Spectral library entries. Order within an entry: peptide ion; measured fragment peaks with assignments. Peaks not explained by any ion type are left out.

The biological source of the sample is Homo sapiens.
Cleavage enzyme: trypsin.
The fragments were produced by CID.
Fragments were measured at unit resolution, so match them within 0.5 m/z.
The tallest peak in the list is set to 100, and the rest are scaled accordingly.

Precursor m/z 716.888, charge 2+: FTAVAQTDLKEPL
486.36	26	y(4)
599.51	17	y(5)
697.52	100	y(6)-17
815.60	20	y(7)
947.59	14	b(9)
1014.63	14	y(9)
1204.76	38	b(11)
1205.77	17	b(11) 13C
Chance of being right: 0.98